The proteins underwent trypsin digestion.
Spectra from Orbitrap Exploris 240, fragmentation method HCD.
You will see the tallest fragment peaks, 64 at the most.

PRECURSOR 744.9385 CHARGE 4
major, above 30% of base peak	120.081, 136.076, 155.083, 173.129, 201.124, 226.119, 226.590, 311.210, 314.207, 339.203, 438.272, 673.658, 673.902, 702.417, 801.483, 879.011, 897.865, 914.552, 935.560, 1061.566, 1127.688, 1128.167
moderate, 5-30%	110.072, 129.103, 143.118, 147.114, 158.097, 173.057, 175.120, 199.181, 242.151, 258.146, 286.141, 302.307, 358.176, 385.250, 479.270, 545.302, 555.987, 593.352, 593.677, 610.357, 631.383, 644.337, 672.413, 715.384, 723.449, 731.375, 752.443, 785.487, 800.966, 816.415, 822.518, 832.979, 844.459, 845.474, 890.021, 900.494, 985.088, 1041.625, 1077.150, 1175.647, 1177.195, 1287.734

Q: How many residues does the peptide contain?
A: Residue count: 30.

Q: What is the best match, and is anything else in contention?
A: DGLPGALVTALVLGVHELGHILVANSLGIK, probability 99%

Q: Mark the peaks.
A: imm. H at 110.072; y1-H2O at 129.103; y1 at 147.114; b2 at 173.057; internal PGA at 226.119; internal GAL at 242.151; a3 at 258.146; b3 at 286.141; internal LVT at 314.207; internal LPGA at 339.203; internal PGALV at 438.272; y6 at 631.383; y27++++ at 673.658; y7 at 702.417; y15++ at 800.966; y8 at 801.483; y17++ at 879.011; y27+++ at 897.865; y9 at 914.552; y18++ at 935.560; y19++ at 985.088; y20++ at 1041.625; y21++ at 1077.150; y22++ at 1127.688; y23++ at 1177.195